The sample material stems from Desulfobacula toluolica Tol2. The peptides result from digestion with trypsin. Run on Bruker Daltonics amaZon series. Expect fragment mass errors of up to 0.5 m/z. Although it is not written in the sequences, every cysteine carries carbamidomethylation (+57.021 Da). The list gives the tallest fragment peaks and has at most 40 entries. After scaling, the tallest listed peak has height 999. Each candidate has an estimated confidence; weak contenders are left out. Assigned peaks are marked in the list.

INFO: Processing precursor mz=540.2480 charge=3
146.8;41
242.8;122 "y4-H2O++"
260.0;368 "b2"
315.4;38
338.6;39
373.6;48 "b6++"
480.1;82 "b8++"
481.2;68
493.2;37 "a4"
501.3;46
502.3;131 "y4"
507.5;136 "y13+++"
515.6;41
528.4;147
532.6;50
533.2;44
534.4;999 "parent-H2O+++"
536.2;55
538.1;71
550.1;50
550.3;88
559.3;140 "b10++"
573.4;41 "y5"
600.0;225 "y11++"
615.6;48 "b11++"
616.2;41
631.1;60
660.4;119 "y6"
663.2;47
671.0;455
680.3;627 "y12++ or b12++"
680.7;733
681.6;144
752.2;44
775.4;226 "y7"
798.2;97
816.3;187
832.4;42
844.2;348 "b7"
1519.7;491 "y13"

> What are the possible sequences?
{"VCCTHSVDSAIELK": "99%"}

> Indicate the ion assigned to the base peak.
The signal at m/z 534.4 is annotated parent-H2O+++: the whole peptide after loss of water.

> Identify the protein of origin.
HdlA6: heterodisulfide reductase-like protein, iron-sulfur subunit (hdlA6, K0N9I1), residues 779 to 792.

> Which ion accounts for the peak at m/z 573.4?
It is y5 at m/z 573.4: the last 5 residues (AIELK), charge 1+.